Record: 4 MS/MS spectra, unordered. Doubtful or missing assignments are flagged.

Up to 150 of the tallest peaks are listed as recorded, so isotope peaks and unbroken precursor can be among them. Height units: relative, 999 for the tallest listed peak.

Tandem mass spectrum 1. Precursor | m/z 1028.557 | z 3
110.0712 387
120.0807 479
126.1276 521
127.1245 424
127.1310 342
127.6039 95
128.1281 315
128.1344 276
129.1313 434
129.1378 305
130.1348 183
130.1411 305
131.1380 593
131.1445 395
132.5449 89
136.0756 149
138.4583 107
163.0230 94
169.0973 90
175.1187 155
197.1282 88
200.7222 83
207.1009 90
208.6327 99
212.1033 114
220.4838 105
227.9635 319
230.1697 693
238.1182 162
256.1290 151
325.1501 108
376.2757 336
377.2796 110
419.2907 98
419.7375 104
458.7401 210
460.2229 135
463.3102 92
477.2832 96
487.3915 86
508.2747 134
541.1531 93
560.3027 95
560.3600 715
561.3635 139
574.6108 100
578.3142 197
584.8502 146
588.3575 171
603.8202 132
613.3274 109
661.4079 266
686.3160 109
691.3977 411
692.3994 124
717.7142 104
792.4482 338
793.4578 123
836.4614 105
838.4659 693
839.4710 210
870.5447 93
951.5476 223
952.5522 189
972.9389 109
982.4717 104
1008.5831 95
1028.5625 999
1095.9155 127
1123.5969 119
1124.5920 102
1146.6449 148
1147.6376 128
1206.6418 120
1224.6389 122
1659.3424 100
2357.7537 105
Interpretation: [+229.1629]-NYALFIGDTVLVGEQSPASVMTPSK[+229.1629] picked at isotope +1 - 98%
Modified residues: a TMT 6/10/11-plex tag on the N-terminus and a TMT 6/10/11-plex tag on K25 | Taxon: Drosophila melanogaster
Marked peaks:
120.08	immonium F
126.13	reporter ion
127.12	reporter ion
127.13	reporter ion
128.13	reporter ion
128.13	reporter ion
129.13	reporter ion
129.14	reporter ion
130.13	reporter ion
130.14	reporter ion
131.14	reporter ion
131.14	reporter ion
136.08	immonium Y
169.10	internal PA
230.17	tag ion
238.12	internal SPA-H2O
256.13	internal SPA
376.28	y1
377.28	y1 isotope
463.31	y2
560.30	b3-H2O
560.36	y3
561.36	y3 isotope
578.31	b3
661.41	y4
691.40	b4
692.40	b4 isotope
792.45	y5
793.46	y5 isotope
838.47	b5
839.47	b5 isotope
951.55	b6
952.55	b6 isotope
1123.60	b8
1124.59	b8 isotope
1146.64	y9
1206.64	b9-H2O
1224.64	b9

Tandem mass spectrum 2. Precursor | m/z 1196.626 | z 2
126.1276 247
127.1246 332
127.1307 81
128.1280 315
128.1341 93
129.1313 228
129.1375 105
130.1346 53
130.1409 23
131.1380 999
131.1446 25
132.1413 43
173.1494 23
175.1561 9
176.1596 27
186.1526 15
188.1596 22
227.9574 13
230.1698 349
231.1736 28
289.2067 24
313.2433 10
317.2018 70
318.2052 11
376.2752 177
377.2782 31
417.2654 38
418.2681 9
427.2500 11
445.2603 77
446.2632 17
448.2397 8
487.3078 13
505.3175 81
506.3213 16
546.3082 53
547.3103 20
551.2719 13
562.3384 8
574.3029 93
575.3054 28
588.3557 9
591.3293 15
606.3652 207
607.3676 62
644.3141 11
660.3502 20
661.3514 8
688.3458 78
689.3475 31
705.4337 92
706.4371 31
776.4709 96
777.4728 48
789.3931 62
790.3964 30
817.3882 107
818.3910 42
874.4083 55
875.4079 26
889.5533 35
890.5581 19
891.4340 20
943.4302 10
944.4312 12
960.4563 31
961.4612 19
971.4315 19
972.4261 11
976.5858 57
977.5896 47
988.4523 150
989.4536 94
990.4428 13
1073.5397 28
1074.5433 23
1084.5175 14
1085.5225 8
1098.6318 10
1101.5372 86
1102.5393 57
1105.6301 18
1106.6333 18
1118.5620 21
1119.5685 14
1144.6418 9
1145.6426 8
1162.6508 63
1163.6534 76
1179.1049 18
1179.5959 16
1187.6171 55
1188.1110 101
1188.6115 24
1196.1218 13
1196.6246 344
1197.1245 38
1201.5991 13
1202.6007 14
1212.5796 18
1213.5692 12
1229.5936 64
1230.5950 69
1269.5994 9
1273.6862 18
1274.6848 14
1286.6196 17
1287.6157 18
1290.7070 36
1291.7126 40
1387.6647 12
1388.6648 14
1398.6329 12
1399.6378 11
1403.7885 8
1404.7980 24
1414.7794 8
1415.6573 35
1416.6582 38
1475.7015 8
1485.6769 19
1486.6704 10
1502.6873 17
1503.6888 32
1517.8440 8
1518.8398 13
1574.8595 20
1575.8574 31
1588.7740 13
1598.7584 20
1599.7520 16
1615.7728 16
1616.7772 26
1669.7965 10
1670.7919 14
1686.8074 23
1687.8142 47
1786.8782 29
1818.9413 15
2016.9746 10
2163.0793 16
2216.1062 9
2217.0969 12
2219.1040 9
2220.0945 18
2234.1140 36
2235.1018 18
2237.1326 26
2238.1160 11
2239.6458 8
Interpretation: [+229.1629]-SQENEGNLQGESLAVTEK[+229.1629] picked at isotope +1 - 99%
Modified residues: a TMT 6/10/11-plex tag on the N-terminus and a TMT 6/10/11-plex tag on K18 | Taxon: Drosophila melanogaster
Marked peaks:
126.13	reporter ion
127.12	reporter ion
127.13	reporter ion
128.13	reporter ion
128.13	reporter ion
129.13	reporter ion
129.14	reporter ion
130.13	reporter ion
130.14	reporter ion
131.14	reporter ion
131.14	reporter ion
132.14	reporter ion isotope
230.17	tag ion
231.17	tag ion isotope
289.21	a1
317.20	b1
318.21	b1 isotope
376.28	y1
377.28	y1 isotope
417.27	a2
418.27	a2 isotope
427.25	b2-H2O
445.26	b2
446.26	b2 isotope
487.31	y2-H2O
505.32	y2
506.32	y2 isotope
546.31	a3
547.31	a3 isotope
574.30	b3
575.31	b3 isotope
588.36	y3-H2O
606.37	y3
607.37	y3 isotope
660.35	a4
661.35	a4 isotope
688.35	b4
689.35	b4 isotope
705.43	y4
706.44	y4 isotope
776.47	y5
777.47	y5 isotope
789.39	a5
790.40	a5 isotope
817.39	b5
818.39	b5 isotope
874.41	b6
875.41	b6 isotope
889.55	y6
890.56	y6 isotope
960.46	a7
961.46	a7 isotope
971.43	b7-NH3
976.59	y7
977.59	y7 isotope
988.45	b7
989.45	b7 isotope
1073.54	a8
1074.54	a8 isotope
1084.52	b8-NH3
1085.52	b8-NH3 isotope
1101.54	b8
1102.54	b8 isotope
1105.63	y8
1106.63	y8 isotope
1144.64	y9-H2O
1145.64	y9-H2O isotope
1162.65	y9
1163.65	y9 isotope
1187.62	precursor-NH3^2
1188.11	precursor-NH3^2 isotope
1188.61	precursor-NH3^2 2nd isotope
1196.12	precursor^2
1196.62	precursor^2 isotope
1197.12	precursor^2 2nd isotope
1201.60	a9
1202.60	a9 isotope
1229.59	b9
1230.60	b9 isotope
1269.60	b10-NH3
1273.69	y10-NH3
1274.68	y10-NH3 isotope
1286.62	b10
1287.62	b10 isotope
1290.71	y10
1291.71	y10 isotope
1387.66	a11
1388.66	a11 isotope
1398.63	b11-NH3
1399.64	b11-NH3 isotope
1403.79	y11
1404.80	y11 isotope
1415.66	b11
1416.66	b11 isotope
1485.68	b12-NH3
1486.67	b12-NH3 isotope
1502.69	b12
1503.69	b12 isotope
1517.84	y12
1518.84	y12 isotope
1574.86	y13
1575.86	y13 isotope
1598.76	b13-NH3
1599.75	b13-NH3 isotope
1615.77	b13
1616.78	b13 isotope
1669.80	b14-NH3
1670.79	b14-NH3 isotope
1686.81	b14
1687.81	b14 isotope

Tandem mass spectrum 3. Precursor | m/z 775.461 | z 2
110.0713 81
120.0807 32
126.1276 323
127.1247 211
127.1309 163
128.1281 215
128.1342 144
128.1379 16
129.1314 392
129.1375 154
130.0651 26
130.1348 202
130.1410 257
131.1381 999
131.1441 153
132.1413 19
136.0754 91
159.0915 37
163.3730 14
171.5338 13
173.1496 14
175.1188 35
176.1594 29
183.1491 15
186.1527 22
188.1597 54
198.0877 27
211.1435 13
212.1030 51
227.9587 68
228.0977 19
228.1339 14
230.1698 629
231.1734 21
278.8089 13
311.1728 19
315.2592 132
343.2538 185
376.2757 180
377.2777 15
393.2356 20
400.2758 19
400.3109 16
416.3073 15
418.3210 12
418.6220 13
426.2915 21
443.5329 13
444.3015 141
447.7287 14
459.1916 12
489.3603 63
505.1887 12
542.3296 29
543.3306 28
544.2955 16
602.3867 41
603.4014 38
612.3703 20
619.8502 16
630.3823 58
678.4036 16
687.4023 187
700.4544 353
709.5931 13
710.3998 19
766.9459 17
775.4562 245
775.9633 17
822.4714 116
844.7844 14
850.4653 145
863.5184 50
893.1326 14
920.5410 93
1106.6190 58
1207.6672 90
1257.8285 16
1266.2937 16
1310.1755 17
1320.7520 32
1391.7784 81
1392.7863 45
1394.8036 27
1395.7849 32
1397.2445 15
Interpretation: [+229.1629]-ITWGYPNLK[+229.1629] - 99%
Modified residues: a TMT 6/10/11-plex tag on the N-terminus and a TMT 6/10/11-plex tag on K9 | Taxon: Drosophila melanogaster
Marked peaks:
126.13	reporter ion
127.12	reporter ion
127.13	reporter ion
128.13	reporter ion
128.13	reporter ion
128.14	reporter ion
129.13	reporter ion
129.14	reporter ion
130.13	reporter ion
130.14	reporter ion
131.14	reporter ion
131.14	reporter ion
132.14	reporter ion isotope
136.08	immonium Y
159.09	immonium W
212.10	internal PN
228.13	internal NL
230.17	tag ion
231.17	tag ion isotope
315.26	a1
343.25	b1
376.28	y1
377.28	y1 isotope
416.31	a2
426.29	b2-H2O
444.30	b2
489.36	y2
602.39	a3
603.40	y3
612.37	b3-H2O
630.38	b3
687.40	b4
700.45	y4
766.95	precursor-NH3^2
775.46	precursor^2
775.96	precursor^2 isotope
822.47	a5
850.47	b5
863.52	y5
920.54	y6
1106.62	y7
1207.67	y8

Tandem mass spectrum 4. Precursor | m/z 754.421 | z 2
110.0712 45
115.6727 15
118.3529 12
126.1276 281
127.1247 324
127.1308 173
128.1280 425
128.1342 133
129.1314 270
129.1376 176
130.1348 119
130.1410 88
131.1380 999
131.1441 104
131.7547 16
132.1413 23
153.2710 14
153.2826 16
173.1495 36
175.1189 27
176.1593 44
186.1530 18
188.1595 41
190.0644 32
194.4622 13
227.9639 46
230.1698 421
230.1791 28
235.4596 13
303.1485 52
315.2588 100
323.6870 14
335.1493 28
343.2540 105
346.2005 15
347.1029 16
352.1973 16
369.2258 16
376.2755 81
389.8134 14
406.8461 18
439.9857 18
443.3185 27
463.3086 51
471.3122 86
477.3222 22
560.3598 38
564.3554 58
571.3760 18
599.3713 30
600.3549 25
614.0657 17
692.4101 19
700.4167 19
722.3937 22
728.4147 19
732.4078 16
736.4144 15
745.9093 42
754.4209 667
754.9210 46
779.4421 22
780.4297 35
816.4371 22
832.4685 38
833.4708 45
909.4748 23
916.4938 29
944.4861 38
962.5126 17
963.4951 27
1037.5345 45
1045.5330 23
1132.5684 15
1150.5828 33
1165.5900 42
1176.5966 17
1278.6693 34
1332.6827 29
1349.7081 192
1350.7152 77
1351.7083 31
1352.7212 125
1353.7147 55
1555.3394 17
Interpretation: [+229.1629]-LQQESQ[+0.9840]TSK[+229.1629] - 40%
Marked peaks:
126.13	reporter ion
127.12	reporter ion
127.13	reporter ion
128.13	reporter ion
128.13	reporter ion
129.13	reporter ion
129.14	reporter ion
130.13	reporter ion
130.14	reporter ion
131.14	reporter ion
131.14	reporter ion
132.14	reporter ion isotope
230.17	tag ion
315.26	a1
343.25	b1
376.28	y1
443.32	a2
463.31	y2
471.31	b2
564.36	y3
571.38	a3
599.37	b3
700.42	a4
728.41	b4
745.91	precursor-NH3^2
754.42	precursor^2
754.92	precursor^2 isotope
780.43	y5
909.47	y6
916.49	a6
944.49	b6
1037.53	y7
1045.53	b7
1132.57	b8
1165.59	y8

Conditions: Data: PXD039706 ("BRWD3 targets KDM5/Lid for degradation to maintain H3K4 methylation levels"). This sample is of Drosophila melanogaster origin. Conditions of this sample: material: embryos; time: 18-24 h after egg laying; extract: anti-HA immunoprecipitation; mixed conditions: BRWD3-HA IP and Oregon-R control IP, 3 replicates each. Digestion was done with trypsin. Data were collected with HCD fragmentation on Orbitrap Fusion.